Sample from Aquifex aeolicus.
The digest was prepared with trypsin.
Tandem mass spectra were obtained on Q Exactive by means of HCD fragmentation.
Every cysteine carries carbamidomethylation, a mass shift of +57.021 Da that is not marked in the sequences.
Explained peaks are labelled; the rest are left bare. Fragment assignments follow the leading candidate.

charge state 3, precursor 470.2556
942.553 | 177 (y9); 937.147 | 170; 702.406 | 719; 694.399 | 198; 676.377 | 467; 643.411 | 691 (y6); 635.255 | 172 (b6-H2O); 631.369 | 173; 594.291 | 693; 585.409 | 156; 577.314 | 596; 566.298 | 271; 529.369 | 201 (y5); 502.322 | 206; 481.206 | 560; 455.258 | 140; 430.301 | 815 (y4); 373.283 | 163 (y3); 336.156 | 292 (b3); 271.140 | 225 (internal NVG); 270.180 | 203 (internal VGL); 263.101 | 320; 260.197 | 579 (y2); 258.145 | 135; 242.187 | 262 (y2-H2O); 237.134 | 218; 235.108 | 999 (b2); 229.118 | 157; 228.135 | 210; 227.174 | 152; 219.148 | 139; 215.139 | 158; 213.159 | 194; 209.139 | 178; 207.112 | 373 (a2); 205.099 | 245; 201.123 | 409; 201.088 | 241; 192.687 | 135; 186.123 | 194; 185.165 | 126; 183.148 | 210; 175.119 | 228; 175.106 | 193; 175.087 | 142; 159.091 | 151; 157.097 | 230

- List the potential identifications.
  1. YATMEGLNVGLIK: 0.99

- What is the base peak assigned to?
  The peak at m/z 235.108 is the ion b2, which here means the first 2 residues (YA), charge 1+.